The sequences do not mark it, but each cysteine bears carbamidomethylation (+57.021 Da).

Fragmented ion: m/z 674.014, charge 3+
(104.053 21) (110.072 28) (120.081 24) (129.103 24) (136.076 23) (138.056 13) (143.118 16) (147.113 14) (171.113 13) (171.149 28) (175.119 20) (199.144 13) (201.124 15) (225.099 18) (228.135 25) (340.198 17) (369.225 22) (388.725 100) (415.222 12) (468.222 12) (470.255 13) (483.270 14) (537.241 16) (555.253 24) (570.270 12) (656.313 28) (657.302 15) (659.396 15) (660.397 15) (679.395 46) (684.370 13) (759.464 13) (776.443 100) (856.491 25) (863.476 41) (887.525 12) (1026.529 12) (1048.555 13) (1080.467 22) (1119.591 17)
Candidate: VVNSGNLLNDMSPPVNPPR (very high, 99%)
Modified residues: none | Elemental formula: C86H142N26O28S | Intensity explained: 51% | Measured neutral mass: 2019.020 Da | Residues the ladder does not order: N3-L7, L8-D10, P14-V15
Fragment matches: 776.443 y7, 388.725 y7 2+, 679.395 y6, 863.476 y8, 171.149 a2, 228.135 internal NL, 369.225 y3, 104.053 imm. M, 175.119 y1, 340.198 y6 2+, 483.270 y4, 199.144 b2, 684.370 b7, 1026.529 b10

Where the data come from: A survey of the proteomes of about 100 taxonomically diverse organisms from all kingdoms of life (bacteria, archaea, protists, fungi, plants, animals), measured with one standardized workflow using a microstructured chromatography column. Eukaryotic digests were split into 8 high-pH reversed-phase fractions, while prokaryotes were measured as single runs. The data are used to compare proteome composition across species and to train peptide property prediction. Sample conditions: organism: Gallus gallus; fraction: high-pH fraction 7. Peptides were produced with trypsin as the protease. The spectra come from Q Exactive, and fragmentation was by HCD.